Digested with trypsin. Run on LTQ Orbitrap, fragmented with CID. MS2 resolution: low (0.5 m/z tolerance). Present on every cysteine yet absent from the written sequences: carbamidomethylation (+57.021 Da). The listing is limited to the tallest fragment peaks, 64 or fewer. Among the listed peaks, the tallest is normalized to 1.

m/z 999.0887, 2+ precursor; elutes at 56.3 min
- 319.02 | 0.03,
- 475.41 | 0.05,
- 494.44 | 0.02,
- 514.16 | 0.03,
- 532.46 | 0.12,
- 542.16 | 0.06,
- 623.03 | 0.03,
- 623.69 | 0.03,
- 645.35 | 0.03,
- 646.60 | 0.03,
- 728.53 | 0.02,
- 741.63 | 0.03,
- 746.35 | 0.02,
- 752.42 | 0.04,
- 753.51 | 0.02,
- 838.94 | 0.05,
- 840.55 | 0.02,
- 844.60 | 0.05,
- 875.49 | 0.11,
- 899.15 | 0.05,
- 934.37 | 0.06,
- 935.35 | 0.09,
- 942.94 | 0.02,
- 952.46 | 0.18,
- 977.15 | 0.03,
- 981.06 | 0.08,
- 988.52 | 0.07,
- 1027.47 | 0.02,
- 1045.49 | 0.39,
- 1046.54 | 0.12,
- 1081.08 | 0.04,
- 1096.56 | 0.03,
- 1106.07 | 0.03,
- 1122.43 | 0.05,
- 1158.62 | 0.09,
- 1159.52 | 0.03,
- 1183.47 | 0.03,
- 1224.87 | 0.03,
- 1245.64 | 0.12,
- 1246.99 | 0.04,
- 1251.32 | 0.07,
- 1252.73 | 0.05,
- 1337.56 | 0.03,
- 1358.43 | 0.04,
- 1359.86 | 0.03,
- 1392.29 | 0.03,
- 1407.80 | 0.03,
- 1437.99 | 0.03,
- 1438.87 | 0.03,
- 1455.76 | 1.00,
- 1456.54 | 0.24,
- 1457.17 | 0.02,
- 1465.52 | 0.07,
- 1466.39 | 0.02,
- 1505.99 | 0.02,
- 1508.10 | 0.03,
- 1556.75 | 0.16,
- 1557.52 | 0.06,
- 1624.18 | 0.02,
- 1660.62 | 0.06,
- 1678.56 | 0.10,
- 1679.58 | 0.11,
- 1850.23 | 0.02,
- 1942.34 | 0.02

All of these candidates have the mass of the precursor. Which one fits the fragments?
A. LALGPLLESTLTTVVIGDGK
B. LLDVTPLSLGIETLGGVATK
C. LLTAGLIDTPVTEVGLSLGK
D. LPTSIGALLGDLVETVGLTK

B: LLDVTPLSLGIETLGGVATK.

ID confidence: 0.90
Assigned peaks: 319.02: y3, 475.41: y5, 532.46: y6, 645.35: y7, 746.35: y8, 875.49: y9, 988.52: y10, 1045.49: y11, 1158.62: y12, 1245.64: y13, 1455.76: y15, 1556.75: y16, 542.16: b5, 752.42: b7, 952.46: b9, 1122.43: b11, 1678.56: b17, 1027.47: y11-H2O, 934.37: b9-H2O, 935.35: b9-NH3, 753.51: b7 iso1, 1046.54: y11 iso1, 1159.52: y12 iso1, 1679.58: b17 iso1